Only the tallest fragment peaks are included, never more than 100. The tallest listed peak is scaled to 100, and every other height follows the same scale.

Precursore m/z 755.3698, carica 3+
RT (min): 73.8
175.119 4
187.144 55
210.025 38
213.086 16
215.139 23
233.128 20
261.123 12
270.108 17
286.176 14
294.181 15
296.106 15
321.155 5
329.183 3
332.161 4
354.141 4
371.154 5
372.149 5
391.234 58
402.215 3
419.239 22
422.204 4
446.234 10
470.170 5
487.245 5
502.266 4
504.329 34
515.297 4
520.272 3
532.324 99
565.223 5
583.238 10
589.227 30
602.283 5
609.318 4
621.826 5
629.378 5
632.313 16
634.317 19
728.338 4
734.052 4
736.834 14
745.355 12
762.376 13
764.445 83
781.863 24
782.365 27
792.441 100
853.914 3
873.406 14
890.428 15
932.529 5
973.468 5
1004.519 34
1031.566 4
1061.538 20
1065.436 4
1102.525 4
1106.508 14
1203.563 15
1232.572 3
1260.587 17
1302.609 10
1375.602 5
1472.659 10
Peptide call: RYVIPYPDGPTDQQNEPFK
Est. probability: 99%
Other candidates: none found
Modifications: none
Precursor mass error: -1.5 ppm
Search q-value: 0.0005
Residues whose order the peaks leave open: R1-V3, T11-D12, F18-K19
Assigned peaks:
213.086	int(PD)
233.128	int(PY-CO)
261.123	int(PY)
270.108	int(PDG)
294.181	y2
371.154	int(DGPT)
372.149	int(DQQ)
391.234	y3
402.215	b3-NH3
419.239	b3
502.266	y4-H2O
504.329	a4
515.297	b4-NH3
520.272	y4
532.324	b4
583.238	int(PDGPTD)
602.283	y10 2+
629.378	b5
634.317	y5
736.834	y13 2+
745.355	y6-NH3
762.376	y6
764.445	a6
792.441	b6
873.406	y7-NH3
890.428	y7
1004.519	b8
1061.538	b9
1106.508	y9
1203.563	y10
1260.587	y11
1375.602	y12
1472.659	y13

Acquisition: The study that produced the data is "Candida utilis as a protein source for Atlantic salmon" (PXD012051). Material from Salmo salar was analysed. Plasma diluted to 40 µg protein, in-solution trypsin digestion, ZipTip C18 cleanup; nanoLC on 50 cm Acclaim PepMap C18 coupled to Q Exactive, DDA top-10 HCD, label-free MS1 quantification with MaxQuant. Conditions of this sample: material: blood plasma. The peptides come from proteins digested with trypsin. Measured on Q Exactive.